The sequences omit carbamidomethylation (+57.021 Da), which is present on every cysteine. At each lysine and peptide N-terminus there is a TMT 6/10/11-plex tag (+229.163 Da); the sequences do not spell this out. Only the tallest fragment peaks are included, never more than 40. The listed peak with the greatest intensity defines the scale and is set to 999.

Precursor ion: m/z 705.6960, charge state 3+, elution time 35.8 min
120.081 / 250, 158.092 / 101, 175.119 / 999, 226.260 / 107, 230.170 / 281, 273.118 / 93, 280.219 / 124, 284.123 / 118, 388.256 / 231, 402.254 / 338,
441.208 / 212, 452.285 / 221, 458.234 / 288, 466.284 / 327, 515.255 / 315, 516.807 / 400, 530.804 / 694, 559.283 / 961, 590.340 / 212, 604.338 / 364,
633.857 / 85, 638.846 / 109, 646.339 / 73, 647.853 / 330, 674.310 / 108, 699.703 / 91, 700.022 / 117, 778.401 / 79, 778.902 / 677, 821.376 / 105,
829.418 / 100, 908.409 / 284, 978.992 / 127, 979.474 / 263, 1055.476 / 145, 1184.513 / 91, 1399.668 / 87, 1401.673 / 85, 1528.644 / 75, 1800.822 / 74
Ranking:
1. KSEQEFSFDTPADR	0.99
Modified residues: only the fixed ones
Molecular formula: C87[13C]8H145N21[15N]2O31
Calculated mass: 2114.0686 Da
Precursor error: -1.1 ppm
Intensity explained: 74%
Protein's organism: Homo sapiens
Peak assignments: 120.08 [F immonium], 158.09 [y1-NH3], 175.12 [y1], 230.17 [tag ion], 273.12 [y2-NH3], 284.12 [int. PAD], 402.25 [b3^2], 441.21 [y4-NH3], 458.23 [y4], 466.28 [b4^2], 530.80 [b5^2], 559.28 [y5], 604.34 [b6^2], 638.85 [b7-H2O^2], 647.85 [b7^2], 674.31 [y6], 700.02 [prec-NH3^3], 778.90 [b9^2], 821.38 [y7], 829.42 [b10^2], 908.41 [y8], 1055.48 [y9], 1184.51 [y10], 1528.64 [y13]

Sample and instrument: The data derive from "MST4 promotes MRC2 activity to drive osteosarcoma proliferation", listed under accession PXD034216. Sampled organism(s): Homo sapiens. Recorded for this sample: strain: SaOS-2; material: osteosarcoma cells; tmt mix: MST4 overexpression and empty vector control, three replicates each. The enzyme used for digestion was trypsin. For these measurements the instrument was Orbitrap Fusion and fragmentation was done by HCD.